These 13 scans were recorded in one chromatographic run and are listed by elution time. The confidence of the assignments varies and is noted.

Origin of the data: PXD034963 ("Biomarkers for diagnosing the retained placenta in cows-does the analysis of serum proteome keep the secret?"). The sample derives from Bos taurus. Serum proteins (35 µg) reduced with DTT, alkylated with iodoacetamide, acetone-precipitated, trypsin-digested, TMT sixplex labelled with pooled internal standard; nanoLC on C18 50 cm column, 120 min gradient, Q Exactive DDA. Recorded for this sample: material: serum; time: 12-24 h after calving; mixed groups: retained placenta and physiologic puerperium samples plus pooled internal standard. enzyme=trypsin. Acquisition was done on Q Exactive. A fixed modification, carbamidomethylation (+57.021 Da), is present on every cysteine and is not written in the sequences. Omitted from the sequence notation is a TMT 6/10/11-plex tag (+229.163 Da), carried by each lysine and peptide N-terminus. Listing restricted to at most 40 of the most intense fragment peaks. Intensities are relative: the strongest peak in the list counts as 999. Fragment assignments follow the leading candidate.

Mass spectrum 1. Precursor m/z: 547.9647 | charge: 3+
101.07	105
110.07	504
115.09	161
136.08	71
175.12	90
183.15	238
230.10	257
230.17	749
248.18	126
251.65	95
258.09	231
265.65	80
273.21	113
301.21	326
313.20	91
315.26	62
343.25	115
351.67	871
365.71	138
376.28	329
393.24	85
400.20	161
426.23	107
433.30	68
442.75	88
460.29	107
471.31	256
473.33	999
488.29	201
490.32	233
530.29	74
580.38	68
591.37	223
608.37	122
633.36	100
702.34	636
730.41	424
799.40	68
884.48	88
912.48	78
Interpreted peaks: 376.28 [y1 +K]; 473.33 [y2 +P]; 633.36 [y3 +C]; 730.41 [y4 +P]; 365.71 [y4^2+]; 393.24 [b1 +Y]; 530.29 [b2 +H]; 265.65 [b2^2+]; 702.34 [b4 +GD]; 351.67 [b4^2+]; 799.40 [b5 +P]; 400.20 [b5^2+]; 912.48 [b6 +I]; 884.48 [a6]; 230.10 [int. PC-28]; 258.09 [int. PC]; 110.07 [immonium H]; 136.08 [immonium Y]; 230.17 [intact tag]
Shortlist:
1. YHGDPIPCPK (confidence 0.99)
Modifications: only the fixed ones; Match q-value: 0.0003; From protein: Complement C1s subcomponent (C1S, Q0VCX1); Observed mass: 1640.872 Da

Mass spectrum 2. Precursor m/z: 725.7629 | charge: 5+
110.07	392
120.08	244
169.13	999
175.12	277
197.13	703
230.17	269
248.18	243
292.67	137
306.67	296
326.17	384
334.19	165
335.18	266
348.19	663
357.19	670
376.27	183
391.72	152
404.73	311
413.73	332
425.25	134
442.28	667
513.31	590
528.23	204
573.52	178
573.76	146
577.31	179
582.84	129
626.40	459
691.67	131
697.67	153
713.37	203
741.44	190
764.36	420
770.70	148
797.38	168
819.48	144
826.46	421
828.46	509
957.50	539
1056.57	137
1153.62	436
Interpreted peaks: 175.12 [y1 +R]; 442.28 [y4 +PVA]; 513.31 [y5 +A]; 626.40 [y6 +I]; 828.46 [y8 +SD]; 957.50 [y9 +E]; 1056.57 [y10 +V]; 1153.62 [y11 +P]; 577.31 [y11^2+]; 306.67 [b4^2+]; 713.37 [b5 +T]; 357.19 [b5^2+]; 826.46 [b6 +L]; 413.73 [b6^2+]; 425.25 [y4-17]; 348.19 [b5-18^2+]; 404.73 [b6-18^2+]; 169.13 [int. PV-28]; 197.13 [int. PV]; 326.17 [int. PVE]; 528.23 [int. PVESD]; 110.07 [immonium H]; 120.08 [immonium F]; 230.17 [intact tag]
Shortlist:
1. SGTHTLPVEQGDM(ox)QGHFSMSVPVESDIAPVAR (confidence 0.45)
2. SGTHTLPVEQGDMQGHFSM(ox)SVPVESDIAPVAR (confidence 0.45)
Localization is not certain.
From protein: Alpha-2-macroglobulin (A2M, Q7SIH1); Observed mass: 3623.778 Da

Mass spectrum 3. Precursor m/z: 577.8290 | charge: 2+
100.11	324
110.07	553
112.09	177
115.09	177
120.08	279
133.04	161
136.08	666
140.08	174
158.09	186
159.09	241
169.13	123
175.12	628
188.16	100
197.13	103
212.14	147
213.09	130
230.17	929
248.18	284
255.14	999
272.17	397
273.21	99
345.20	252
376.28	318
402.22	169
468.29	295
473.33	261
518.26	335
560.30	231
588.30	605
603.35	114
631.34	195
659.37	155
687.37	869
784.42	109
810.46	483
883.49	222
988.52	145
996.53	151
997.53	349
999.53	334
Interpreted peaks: 175.12 [y1 +R]; 272.17 [y2 +P]; 468.29 [y4 +PV]; 810.46 [y7 +GWV]; 345.20 [b1 +D]; 402.22 [b2 +G]; 588.30 [b3 +W]; 687.37 [b4 +V]; 784.42 [b5 +P]; 883.49 [b6 +V]; 158.09 [y1-17]; 255.14 [y2-17]; 560.30 [a3]; 659.37 [a4]; 169.13 [int. VP-28]; 197.13 [int. VP]; 112.09 [immonium R-17]; 159.09 [immonium W]; 230.17 [intact tag]
Shortlist:
1. DGWVPVPR (confidence 0.99)
Modifications: only the fixed ones; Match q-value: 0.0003; From protein: Complement factor H (CFH, Q28085); Observed mass: 1153.643 Da

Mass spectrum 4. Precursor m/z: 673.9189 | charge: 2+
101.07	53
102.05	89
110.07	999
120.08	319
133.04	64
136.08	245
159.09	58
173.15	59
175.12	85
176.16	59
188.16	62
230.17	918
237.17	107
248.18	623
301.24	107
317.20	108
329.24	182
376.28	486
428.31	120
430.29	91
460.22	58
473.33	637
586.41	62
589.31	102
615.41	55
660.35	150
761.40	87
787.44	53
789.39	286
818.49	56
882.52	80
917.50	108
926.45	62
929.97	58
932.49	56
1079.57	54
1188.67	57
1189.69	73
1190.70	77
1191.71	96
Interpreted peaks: 376.28 [y1 +K]; 818.49 [y5]; 317.20 [b1 +S]; 430.29 [b2 +L]; 787.44 [b5 +VEE]; 102.05 [immonium E]; 230.17 [intact tag]
Shortlist:
1. SLVEEALK (confidence 0.90)
Modifications: only the fixed ones; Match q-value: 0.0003; From protein: Apolipoprotein B (APOB, E1BNR0); Observed mass: 1345.823 Da

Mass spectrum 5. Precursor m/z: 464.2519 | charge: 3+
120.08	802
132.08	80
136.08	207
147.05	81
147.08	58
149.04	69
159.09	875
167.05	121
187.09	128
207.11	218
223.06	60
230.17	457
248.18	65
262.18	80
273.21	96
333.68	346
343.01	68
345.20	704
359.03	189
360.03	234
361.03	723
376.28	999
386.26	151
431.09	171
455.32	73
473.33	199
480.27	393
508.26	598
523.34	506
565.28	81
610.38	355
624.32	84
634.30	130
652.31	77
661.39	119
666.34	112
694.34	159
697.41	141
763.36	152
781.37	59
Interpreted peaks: 376.28 [y1 +K]; 523.34 [y2 +F]; 262.18 [y2^2+]; 610.38 [y3 +S]; 697.41 [y4 +S]; 345.20 [b1 +D]; 508.26 [b2 +Y]; 694.34 [b3 +W]; 781.37 [b4 +S]; 763.36 [b4-18]; 480.27 [a2]; 666.34 [a3]; 120.08 [immonium F]; 136.08 [immonium Y]; 159.09 [immonium W]; 230.17 [intact tag]
Shortlist:
1. DYWSSFK (confidence 0.99)
Modifications: only the fixed ones; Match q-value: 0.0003; From protein: Apolipoprotein C-III (APOC3, P19035); Observed mass: 1389.734 Da

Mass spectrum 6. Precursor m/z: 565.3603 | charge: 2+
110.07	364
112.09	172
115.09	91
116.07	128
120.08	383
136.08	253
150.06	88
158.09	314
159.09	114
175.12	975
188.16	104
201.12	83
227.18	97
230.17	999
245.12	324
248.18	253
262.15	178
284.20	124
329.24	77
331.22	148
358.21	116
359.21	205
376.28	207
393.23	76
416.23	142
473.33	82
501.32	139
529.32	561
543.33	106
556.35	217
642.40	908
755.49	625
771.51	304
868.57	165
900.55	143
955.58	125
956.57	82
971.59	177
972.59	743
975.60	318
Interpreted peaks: 175.12 [y1 +R]; 262.15 [y2 +S]; 771.51 [y7]; 359.21 [b1 +E]; 416.23 [b2 +G]; 529.32 [b3 +L]; 642.40 [b4 +L]; 755.49 [b5 +L]; 868.57 [b6 +L]; 158.09 [y1-17]; 245.12 [y2-17]; 358.21 [y3-17]; 331.22 [a1]; 501.32 [a3]; 556.35 [p-18^2+]; 201.12 [int. LS]; 227.18 [int. LL]; 284.20 [int. GLL]; 112.09 [immonium R-17]; 230.17 [intact tag]
Shortlist:
1. EGLLLLSR (confidence 0.90)
Modifications: only the fixed ones; Observed mass: 1128.706 Da

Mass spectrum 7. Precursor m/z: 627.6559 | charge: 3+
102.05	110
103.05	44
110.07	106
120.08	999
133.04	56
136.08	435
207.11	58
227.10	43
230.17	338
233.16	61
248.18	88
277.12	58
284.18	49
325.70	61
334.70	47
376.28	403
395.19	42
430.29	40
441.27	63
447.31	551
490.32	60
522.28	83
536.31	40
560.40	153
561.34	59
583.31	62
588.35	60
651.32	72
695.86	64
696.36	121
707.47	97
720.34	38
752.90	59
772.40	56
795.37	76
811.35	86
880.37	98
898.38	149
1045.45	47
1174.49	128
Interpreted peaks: 376.28 [y1 +K]; 447.31 [y2 +A]; 560.40 [y3 +I]; 707.47 [y4 +F]; 522.28 [b2 +YE]; 651.32 [b3 +E]; 811.35 [b4 +C]; 898.38 [b5 +S]; 1045.45 [b6 +F]; 1174.49 [b7 +E]; 430.29 [y2-17]; 880.37 [b5-18]; 277.12 [int. FE]; 102.05 [immonium E]; 120.08 [immonium F]; 133.04 [immonium C(cam)]; 136.08 [immonium Y]; 230.17 [intact tag]
Shortlist:
1. YEECSFEFIAK (confidence 0.99)
Modifications: only the fixed ones; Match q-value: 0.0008; From protein: CD59 glycoprotein (CD59, Q32PA1); Observed mass: 1879.946 Da

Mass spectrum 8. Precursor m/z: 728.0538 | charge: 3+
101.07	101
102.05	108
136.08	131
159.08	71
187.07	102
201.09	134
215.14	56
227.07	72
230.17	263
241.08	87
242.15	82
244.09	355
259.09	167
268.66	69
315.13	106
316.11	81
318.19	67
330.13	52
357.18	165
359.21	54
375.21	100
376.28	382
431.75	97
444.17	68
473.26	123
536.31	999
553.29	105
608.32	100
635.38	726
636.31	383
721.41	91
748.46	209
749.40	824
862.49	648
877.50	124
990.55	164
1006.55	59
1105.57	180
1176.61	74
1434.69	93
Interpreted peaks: 376.28 [y1 +K]; 536.31 [y2 +C]; 268.66 [y2^2+]; 635.38 [y3 +V]; 318.19 [y3^2+]; 748.46 [y4 +I]; 877.50 [y5 +E]; 1006.55 [y6 +E]; 359.21 [b1 +E]; 473.26 [b2 +N]; 749.40 [b4 +YL]; 862.49 [b5 +I]; 990.55 [b6 +Q]; 1105.57 [b7 +D]; 1176.61 [b8 +A]; 1434.69 [b10 +EE]; 608.32 [a3]; 721.41 [a4]; 159.08 [int. DA-28]; 187.07 [int. DA]; 201.09 [int. AE]; 241.08 [int. EE-18]; 242.15 [int. IQ]; 244.09 [int. QD]; 259.09 [int. EE]; 315.13 [int. QDA]; 316.11 [int. DAE]; 330.13 [int. AEE]; 357.18 [int. IQD]; 444.17 [int. QDAE]; 101.07 [immonium Q]; 102.05 [immonium E]; 136.08 [immonium Y]; 230.17 [intact tag]
Shortlist:
1. ENYLIQDAEEIVCK (confidence 0.99)
Modifications: only the fixed ones; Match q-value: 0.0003; Observed mass: 2181.140 Da

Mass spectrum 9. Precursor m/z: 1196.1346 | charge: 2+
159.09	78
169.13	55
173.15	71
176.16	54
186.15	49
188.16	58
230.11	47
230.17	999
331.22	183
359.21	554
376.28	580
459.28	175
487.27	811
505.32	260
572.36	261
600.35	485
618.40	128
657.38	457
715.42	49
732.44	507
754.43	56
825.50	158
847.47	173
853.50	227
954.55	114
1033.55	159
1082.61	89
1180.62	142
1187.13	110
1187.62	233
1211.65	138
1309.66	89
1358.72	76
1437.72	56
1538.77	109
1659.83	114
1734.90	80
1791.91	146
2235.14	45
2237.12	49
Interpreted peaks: 376.28 [y1 +K]; 505.32 [y2 +E]; 618.40 [y3 +L]; 732.44 [y4 +N]; 847.47 [y5 +D]; 1033.55 [y6 +W]; 1180.62 [y7 +F]; 1309.66 [y8 +E]; 1437.72 [y9 +Q]; 1538.77 [y10 +T]; 1734.90 [y12 +PV]; 1791.91 [y13 +G]; 359.21 [b1 +E]; 487.27 [b2 +Q]; 600.35 [b3 +L]; 657.38 [b4 +G]; 754.43 [b5 +P]; 853.50 [b6 +V]; 954.55 [b7 +T]; 1082.61 [b8 +Q]; 1211.65 [b9 +E]; 1358.72 [b10 +F]; 1659.83 [b12 +WD]; 715.42 [y4-17]; 331.22 [a1]; 459.28 [a2]; 572.36 [a3]; 825.50 [a6]; 1187.13 [p-18^2+]; 1187.62 [p-17^2+]; 230.11 [int. TQ]; 159.09 [immonium W]; 230.17 [intact tag]
Shortlist:
1. EQLGPVTQEFWDNLEK (confidence 0.99)
Modifications: only the fixed ones; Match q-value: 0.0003; From protein: Apolipoprotein A-I (APOA1, P15497); Observed mass: 2390.255 Da

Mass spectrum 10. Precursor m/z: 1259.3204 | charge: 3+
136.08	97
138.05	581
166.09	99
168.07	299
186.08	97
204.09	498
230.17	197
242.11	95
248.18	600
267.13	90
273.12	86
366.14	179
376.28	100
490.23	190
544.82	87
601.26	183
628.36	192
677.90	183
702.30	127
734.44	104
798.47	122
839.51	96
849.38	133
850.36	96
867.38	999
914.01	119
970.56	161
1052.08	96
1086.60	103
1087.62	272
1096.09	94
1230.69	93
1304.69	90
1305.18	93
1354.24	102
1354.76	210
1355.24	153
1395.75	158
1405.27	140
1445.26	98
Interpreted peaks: none
Shortlist: no confident match
Observed mass: 3774.939 Da

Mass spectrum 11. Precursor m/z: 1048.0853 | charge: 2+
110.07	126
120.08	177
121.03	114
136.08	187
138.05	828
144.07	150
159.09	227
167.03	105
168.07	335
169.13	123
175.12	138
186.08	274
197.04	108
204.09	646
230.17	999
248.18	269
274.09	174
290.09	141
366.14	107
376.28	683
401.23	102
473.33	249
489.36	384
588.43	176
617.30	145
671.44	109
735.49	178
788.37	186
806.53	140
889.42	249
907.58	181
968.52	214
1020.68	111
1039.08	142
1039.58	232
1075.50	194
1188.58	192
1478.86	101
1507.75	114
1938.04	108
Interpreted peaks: 376.28 [y1 +K]; 489.36 [y2 +L]; 588.43 [y3 +V]; 735.49 [y4 +F]; 806.53 [y5 +A]; 907.58 [y6 +T]; 1478.86 [y11]; 401.23 [b2 +GN]; 788.37 [b6]; 889.42 [b7 +T]; 1075.50 [b8 +W]; 1188.58 [b9 +L]; 1507.75 [b12 +TAF]; 1039.08 [p-18^2+]; 1039.58 [p-17^2+]; 120.08 [immonium F]; 159.09 [immonium W]; 230.17 [intact tag]
Shortlist:
1. GNSEGNTWLTAFVLK (confidence 0.99)
Modifications: only the fixed ones; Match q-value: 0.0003; From protein: Alpha-2-macroglobulin (A2M, Q7SIH1); Observed mass: 2094.156 Da

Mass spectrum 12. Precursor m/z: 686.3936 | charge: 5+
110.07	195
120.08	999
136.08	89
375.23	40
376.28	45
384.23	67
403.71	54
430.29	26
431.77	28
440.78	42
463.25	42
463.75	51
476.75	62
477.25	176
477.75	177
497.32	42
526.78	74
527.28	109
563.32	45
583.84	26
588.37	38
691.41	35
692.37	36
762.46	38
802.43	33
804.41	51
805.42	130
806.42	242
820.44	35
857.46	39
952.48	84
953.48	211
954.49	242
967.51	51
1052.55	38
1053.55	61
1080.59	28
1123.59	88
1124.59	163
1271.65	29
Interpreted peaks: 376.28 [y1 +K]; 762.46 [y5]; 583.84 [y9^2+]; 857.46 [y14^2+]; 384.23 [b5^2+]; 440.78 [b6^2+ +L]; 497.32 [b7^2+ +L]; 1052.55 [y18-18^2+]; 375.23 [b5-18^2+]; 431.77 [b6-18^2+]; 588.37 [b9-18^2+]; 110.07 [immonium H]; 120.08 [immonium F]
Shortlist:
1. LLSHSLLVTLASHLPSDFTPAVHASLDK (confidence 0.90)
Modifications: only the fixed ones; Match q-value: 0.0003; Observed mass: 3426.932 Da

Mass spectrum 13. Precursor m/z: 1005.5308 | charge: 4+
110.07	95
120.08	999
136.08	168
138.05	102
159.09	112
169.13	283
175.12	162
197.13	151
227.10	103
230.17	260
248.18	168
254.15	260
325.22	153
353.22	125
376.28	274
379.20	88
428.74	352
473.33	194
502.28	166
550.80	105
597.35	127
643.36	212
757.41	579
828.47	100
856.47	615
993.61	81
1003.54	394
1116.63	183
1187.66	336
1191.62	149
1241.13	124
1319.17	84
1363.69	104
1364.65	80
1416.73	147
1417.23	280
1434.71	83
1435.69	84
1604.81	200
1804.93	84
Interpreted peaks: 175.12 [y1 +R]; 597.35 [y5]; 1191.62 [y10]; 1434.71 [y13 +AGD]; 1604.81 [y15 +GL]; 1804.93 [y17 +SL]; 1416.73 [y28^2+]; 643.36 [b5]; 757.41 [b6 +N]; 856.47 [b7 +V]; 1003.54 [b8 +F]; 1116.63 [b9 +L]; 1187.66 [b10 +A]; 828.47 [a7]; 169.13 [int. PV-28]; 197.13 [int. PV]; 254.15 [int. PVG]; 353.22 [int. PVGV]; 110.07 [immonium H]; 120.08 [immonium F]; 230.17 [intact tag]; 1417.23 [y28^2+ iso1]
Shortlist:
1. VGAADNVFLAPVGVSAAMAMLSLGLAGDTHQEVHTALR (confidence 0.90)
Modifications: only the fixed ones; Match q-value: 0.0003; From protein: Serpin family D member 1 (SERPIND1, F6R4P6); Observed mass: 4018.094 Da